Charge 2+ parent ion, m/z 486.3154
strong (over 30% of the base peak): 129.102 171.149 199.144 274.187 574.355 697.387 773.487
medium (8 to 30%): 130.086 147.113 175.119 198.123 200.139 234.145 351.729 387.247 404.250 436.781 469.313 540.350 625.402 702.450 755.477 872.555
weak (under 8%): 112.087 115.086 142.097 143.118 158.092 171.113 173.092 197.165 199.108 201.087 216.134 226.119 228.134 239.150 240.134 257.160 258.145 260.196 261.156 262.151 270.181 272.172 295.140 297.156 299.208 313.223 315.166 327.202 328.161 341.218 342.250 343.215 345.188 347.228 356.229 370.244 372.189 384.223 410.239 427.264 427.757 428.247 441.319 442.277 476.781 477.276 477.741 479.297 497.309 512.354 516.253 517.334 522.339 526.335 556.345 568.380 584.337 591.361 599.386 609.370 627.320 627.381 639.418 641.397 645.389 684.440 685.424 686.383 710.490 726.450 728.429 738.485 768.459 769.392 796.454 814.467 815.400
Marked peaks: y8 (773.487), a2 (171.149), y6 (574.355), y1-H2O (129.102), b2 (199.144), y7 (702.450), y2 (234.145), y4 (404.250), b7 (625.402), y9²⁺ (436.781), y8²⁺ (387.247), internal AK (200.139), y7²⁺ (351.729), y1 (147.113), y9 (872.555), y8-H2O (755.477), y1-NH3 (130.086), y5 (517.334), internal GLGL (341.218), internal GLG (228.134), y2-H2O (216.134), y6-H2O (556.345), internal VA (171.113), internal AKG (257.160), internal VA-CO (143.118), y7-NH3²⁺ (343.215), b3 (270.181), y3 (347.228), internal VAKG (356.229), internal VAK (299.208), y7-H2O (684.440), y7-NH3 (685.424), internal GLS (258.145), b6 (568.380), b8 (738.485), internal AKGL (370.244), a8 (710.490), internal GLS-H2O (240.134)
Proposed sequence: VVAKGLGLSK
How sure: 0.99
Molecular formula: C44H82N12O12 | Intensity explained: 60% | Bonds covered: 9 of 9 | Precursor neutral mass: 970.616 Da | Order taken from the database: none

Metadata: The sample is from Homo sapiens. The sample: clinical group: histologically normal; time: adult; material: gallbladder; extract: basic reversed-phase peptide fractionation; method: basic reversed-phase fractionation, LTQ Orbitrap Elite; fraction: 16. The proteins underwent trypsin digestion. Fragmentation technique: HCD.